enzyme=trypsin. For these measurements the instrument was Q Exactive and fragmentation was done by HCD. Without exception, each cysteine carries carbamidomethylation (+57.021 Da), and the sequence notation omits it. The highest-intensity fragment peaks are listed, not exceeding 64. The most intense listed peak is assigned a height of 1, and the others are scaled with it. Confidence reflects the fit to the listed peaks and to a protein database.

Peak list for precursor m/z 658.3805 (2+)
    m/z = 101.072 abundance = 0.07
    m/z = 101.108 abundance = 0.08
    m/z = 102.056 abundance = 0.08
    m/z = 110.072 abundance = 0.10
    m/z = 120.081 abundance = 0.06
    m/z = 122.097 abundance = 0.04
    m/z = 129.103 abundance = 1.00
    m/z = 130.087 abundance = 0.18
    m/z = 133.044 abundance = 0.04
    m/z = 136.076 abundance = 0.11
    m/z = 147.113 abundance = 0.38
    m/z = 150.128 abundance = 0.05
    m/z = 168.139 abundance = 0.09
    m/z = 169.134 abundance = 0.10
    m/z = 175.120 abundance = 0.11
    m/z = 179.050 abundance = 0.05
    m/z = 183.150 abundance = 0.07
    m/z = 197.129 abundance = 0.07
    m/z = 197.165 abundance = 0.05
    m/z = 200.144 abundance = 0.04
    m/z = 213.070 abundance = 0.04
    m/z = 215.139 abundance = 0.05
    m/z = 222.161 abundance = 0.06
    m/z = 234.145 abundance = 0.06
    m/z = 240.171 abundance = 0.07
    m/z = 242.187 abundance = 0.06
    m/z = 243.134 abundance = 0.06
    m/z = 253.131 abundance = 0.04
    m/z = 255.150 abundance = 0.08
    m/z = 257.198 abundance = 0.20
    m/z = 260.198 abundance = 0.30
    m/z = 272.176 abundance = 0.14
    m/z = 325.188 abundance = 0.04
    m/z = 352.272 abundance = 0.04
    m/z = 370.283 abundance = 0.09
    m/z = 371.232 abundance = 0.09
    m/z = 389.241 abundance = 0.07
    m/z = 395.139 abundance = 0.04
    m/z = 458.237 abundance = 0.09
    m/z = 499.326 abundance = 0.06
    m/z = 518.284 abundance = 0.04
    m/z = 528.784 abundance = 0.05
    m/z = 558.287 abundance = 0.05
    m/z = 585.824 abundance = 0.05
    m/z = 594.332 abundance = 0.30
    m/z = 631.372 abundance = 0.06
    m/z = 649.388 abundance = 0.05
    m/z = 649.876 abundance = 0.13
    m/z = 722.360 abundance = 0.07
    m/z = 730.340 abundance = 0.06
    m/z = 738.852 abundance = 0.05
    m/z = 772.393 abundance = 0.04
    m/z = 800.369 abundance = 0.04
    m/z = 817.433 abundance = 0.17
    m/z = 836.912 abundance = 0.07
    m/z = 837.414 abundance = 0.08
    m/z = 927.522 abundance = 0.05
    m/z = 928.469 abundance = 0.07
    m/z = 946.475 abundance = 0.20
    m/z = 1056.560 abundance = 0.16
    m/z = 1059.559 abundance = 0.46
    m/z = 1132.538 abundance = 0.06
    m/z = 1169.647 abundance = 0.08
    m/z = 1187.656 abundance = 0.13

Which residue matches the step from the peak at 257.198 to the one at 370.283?
The spacing of 113.085 matches leucine or isoleucine (L/I), whose residue mass is 113.084.

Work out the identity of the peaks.
y1 +K 147.11
y2 +L 260.20
y3 +E 389.24
y4 +E 518.28
y5 +L 631.37
y7 +GE 817.43
y8 +E 946.48
y9 +L 1059.56
y10 +K 1187.66
y10^2 594.33
b2 +KK 257.20
b3 +L 370.28
b4 +E 499.33
b8 927.52
b9 +E 1056.56
b9^2 528.78
b10 +L 1169.65
y1-H2O 129.10
y1-NH3 130.09
y2-H2O 242.19
y3-H2O 371.23
y8-H2O 928.47
y10-NH3^2 585.82
b2-NH3 240.17
b3-H2O 352.27
a1 101.11
LE-CO internal 215.14
LE internal 243.13
immonium E 102.06

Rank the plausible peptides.
KKLEGELEELK
Estimated confidence: 99%

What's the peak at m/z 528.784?
The peak at m/z 528.784 belongs to b9^2, i.e. the first 9 residues (KKLEGELEE), charge 2+.

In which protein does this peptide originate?
Myosin-14 (MYH14, Q7Z406), residues 1637 to 1647.